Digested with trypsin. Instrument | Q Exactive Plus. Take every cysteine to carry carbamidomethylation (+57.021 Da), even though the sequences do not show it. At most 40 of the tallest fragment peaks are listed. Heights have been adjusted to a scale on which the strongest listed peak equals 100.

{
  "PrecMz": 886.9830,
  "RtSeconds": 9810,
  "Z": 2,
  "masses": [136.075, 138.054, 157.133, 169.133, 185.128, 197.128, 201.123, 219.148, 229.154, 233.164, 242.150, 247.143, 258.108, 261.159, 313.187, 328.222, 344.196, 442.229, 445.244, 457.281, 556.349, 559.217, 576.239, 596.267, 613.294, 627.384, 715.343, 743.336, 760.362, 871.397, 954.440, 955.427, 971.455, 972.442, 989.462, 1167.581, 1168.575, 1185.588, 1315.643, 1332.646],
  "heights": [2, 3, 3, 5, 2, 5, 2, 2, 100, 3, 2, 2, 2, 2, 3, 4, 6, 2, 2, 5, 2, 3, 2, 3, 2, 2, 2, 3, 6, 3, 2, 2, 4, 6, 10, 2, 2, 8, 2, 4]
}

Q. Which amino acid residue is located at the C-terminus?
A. Leucine or isoleucine (L/I)

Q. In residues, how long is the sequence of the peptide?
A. A total of 16 residues.

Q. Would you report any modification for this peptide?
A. Modifications to report: none.

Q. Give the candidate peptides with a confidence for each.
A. ALQEGNFQTPVFIVPL (confidence 0.99)

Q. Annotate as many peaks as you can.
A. 229.154 [y2], 328.222 [y3], 185.128 [b2], 313.187 [b3], 442.229 [b4], 613.294 [b6], 760.362 [b7], 989.462 [b9], 1185.588 [b11], 1332.646 [b12], 596.267 [b6-NH3], 743.336 [b7-NH3], 871.397 [b8-NH3], 971.455 [b9-H2O], 972.442 [b9-NH3], 1167.581 [b11-H2O], 157.133 [a2], 169.133 [internal PV-CO], 197.128 [internal PV], 219.148 [internal VF-CO], 233.164 [internal FI-CO], 242.150 [internal LQ], 247.143 [internal VF], 258.108 [internal QE], 261.159 [internal FI], 344.196 [internal PVF], 445.244 [internal TPVF], 457.281 [internal PVFI], 556.349 [internal PVFIV], 1168.575 [b11-H2O isotope]

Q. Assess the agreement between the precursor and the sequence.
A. The m/z calculates to 886.9827, so the error is +0.3 ppm.